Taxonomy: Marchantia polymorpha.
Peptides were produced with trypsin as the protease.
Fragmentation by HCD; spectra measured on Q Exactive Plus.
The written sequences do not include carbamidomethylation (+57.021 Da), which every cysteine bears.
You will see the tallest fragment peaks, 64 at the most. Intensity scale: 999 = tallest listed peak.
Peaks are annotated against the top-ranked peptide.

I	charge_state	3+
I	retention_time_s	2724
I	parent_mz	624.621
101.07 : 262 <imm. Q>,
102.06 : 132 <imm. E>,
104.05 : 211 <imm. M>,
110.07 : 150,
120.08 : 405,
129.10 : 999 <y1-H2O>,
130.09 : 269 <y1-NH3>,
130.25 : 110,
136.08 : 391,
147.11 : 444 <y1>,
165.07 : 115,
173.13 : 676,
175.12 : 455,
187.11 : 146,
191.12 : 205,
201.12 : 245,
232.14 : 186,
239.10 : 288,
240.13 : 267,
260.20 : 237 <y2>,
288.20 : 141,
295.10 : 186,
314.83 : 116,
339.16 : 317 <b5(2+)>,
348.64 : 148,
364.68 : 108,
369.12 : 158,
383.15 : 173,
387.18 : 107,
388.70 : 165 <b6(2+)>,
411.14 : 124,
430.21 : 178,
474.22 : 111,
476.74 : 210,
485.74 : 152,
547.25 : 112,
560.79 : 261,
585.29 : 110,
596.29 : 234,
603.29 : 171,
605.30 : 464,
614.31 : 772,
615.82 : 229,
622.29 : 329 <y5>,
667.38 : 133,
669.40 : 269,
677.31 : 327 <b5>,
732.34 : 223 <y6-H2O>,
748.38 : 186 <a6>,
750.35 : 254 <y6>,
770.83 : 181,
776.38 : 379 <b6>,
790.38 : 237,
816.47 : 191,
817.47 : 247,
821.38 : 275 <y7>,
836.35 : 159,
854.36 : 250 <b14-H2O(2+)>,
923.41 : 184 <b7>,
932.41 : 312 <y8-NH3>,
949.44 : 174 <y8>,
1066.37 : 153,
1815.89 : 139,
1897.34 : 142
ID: MREIM(+15.99)VM(+15.99)QAQSCDLK
P(correct): 75%
Could also be: M(+15.99)REIMVM(+15.99)QAQSCDLK 25%
Localization is not certain.